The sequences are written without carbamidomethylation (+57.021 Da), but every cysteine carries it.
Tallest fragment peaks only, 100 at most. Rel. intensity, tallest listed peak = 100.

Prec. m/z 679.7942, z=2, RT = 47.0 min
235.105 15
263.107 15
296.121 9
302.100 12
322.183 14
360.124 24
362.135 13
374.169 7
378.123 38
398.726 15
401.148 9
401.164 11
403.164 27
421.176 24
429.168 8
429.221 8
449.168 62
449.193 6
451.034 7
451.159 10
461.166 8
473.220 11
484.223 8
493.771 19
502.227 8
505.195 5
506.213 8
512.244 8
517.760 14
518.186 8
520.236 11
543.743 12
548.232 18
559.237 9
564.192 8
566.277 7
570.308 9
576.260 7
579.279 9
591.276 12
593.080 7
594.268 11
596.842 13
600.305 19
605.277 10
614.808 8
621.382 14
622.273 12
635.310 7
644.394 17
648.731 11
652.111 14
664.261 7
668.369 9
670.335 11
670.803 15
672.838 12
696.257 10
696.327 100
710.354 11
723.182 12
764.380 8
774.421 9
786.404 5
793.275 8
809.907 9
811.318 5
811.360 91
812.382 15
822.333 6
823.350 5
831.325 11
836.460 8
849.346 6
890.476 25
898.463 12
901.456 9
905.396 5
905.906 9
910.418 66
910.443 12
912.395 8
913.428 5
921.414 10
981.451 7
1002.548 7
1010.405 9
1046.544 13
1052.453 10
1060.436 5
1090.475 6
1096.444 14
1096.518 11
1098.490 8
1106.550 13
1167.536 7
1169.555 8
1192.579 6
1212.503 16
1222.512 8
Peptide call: FDDAVDWGMFR - 0.99
Modified residues: none | Elemental formula: C62H83N15O18S | Monoisotopic mass: 1357.5761 Da | Precursor error: -1.7 ppm | Matched intensity: 38% | Source protein: Membrane protein insertase YidC (yidC, B8H1E8) | Position in protein: 358-368 | Measured neutral mass: 1357.574 Da
Peaks accounted for:
mz,ion
696.327,y5
811.360,y6
910.418,y7
449.168,b4
378.123,b3
360.124,b3-H2O
548.232,b5
235.105,a2
263.107,b2
670.803,precursor-H2O++
322.183,y2
302.100,internal DDA
520.236,a5
401.164,internal DDAV
831.325,b7-H2O
981.451,y8
849.346,b7

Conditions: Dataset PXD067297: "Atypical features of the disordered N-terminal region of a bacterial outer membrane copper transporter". The specimen is from Caulobacter vibrioides NA1000. Recorded for this sample: strain: NA1000; medium: PYE. Digested with trypsin. Run on timsTOF Pro.